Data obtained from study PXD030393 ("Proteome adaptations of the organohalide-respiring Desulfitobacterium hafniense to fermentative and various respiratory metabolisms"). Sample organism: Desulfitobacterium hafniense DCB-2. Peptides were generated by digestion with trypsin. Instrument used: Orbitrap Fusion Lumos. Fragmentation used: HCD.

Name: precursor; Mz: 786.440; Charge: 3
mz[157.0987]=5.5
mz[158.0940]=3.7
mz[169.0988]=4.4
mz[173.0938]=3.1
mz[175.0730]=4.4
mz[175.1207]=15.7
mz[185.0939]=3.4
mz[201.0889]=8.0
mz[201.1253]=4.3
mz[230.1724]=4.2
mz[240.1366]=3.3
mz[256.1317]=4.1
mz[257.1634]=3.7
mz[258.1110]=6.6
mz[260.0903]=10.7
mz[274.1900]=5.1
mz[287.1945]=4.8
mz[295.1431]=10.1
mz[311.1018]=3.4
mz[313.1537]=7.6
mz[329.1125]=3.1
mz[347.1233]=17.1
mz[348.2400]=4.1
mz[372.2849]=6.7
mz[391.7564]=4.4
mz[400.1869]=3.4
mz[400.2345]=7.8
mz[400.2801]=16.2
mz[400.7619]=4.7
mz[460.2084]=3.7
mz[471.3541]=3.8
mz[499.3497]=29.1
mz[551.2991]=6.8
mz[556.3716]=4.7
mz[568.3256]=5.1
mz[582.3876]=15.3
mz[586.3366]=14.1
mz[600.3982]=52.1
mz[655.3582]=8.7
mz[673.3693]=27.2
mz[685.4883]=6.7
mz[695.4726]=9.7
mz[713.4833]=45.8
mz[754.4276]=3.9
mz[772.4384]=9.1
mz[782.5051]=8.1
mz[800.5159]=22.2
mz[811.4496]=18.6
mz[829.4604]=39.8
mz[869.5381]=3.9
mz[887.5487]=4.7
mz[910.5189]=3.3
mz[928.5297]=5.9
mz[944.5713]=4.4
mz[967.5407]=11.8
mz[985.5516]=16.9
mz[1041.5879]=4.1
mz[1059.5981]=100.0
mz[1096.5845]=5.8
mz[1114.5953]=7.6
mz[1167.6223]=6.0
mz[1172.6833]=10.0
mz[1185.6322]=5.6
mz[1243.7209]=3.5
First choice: [TMT6plex]-GIVTISSGDIAEGVGVSP[Oxidation]AQVR
Confidence in the match: likely
Peak annotations:
* 175.12 = y1
* 274.19 = y2
* 586.34 = y5
* 673.37 = y6
* 772.44 = y7
* 829.46 = y8
* 928.53 = y9
* 985.55 = y10
* 1114.60 = y11
* 1185.63 = y12
* 287.19 = b1
* 400.28 = b2
* 499.35 = b3
* 600.40 = b4
* 713.48 = b5
* 800.52 = b6
* 887.55 = b7
* 944.57 = b8
* 1059.60 = b9
* 1172.68 = b10
* 1243.72 = b11
* 158.09 = y1-NH3
* 257.16 = y2-NH3
* 655.36 = y6-H2O
* 754.43 = y7-H2O
* 811.45 = y8-H2O
* 910.52 = y9-H2O
* 967.54 = y10-H2O
* 1096.58 = y11-H2O
* 1167.62 = y12-H2O
* 582.39 = b4-H2O
* 695.47 = b5-H2O
* 782.51 = b6-H2O
* 869.54 = b7-H2O
* 1041.59 = b9-H2O
* 372.28 = a2
* 471.35 = a3
* 685.49 = a5
* 157.10 = internal GV
* 173.09 = internal AE-CO
* 175.07 = internal SS
* 185.09 = internal P[Oxidation]A
* 201.09 = internal AE
* 201.13 = internal VT
* 258.11 = internal AEG
* 260.09 = internal SGD
* 313.15 = internal P[Oxidation]AQ
* 347.12 = internal SSGD
* 400.19 = internal SP[Oxidation]AQ
* 230.17 = tag ion